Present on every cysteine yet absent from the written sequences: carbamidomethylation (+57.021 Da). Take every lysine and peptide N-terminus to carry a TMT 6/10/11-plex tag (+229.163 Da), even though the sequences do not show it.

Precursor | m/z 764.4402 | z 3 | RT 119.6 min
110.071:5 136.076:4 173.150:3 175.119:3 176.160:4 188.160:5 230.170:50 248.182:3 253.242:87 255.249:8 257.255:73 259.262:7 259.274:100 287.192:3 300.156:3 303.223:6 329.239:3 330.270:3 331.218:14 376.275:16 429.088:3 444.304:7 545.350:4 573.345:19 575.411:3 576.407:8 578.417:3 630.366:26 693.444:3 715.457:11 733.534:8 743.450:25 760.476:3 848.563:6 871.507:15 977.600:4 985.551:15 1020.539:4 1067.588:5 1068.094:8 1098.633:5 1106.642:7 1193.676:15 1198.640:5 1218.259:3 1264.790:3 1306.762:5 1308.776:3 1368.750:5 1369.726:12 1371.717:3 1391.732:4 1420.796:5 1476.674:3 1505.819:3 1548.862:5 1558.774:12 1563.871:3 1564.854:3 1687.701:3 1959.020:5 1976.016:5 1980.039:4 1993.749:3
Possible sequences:
  TLEGLQNLSEEDKK (secure)
Molecular formula: C91[13C]12H174N21[15N]3O33 | Precursor error: -0.0 ppm | Backbone bonds with an ion: 13 of 13 | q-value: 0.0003 | Protein's organism: Mytilus galloprovincialis | Neutral mass: 2290.299 Da | Stretches of unproven order: none
Explained peaks: 230.170 (cleaved tag) | 300.156 (int. LEG) | 303.223 (a1) | 331.218 (b1) | 376.275 (y1) | 444.304 (b2) | 545.350 (a3) | 573.345 (b3) | 630.366 (b4) | 715.457 (a5) | 733.534 (y2) | 743.450 (b5) | 848.563 (y3) | 871.507 (b6) | 977.600 (y4) | 985.551 (b7) | 1098.633 (b8) | 1106.642 (y5) | 1193.676 (y6) | 1306.762 (y7) | 1420.796 (y8) | 1548.862 (y9) | 1558.774 (b12)

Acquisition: The sample was taken from Mytilus galloprovincialis. Recorded for this sample: run type: fraction series; material: gills; mixed conditions: control, solvent control (acetone) and TDCPP 10 µg/L at 7 and 28 days; extract: high pH reversed-phase peptide fraction; fraction: fraction 4. enzyme=trypsin. The experiment used LTQ Orbitrap Elite as its mass spectrometer.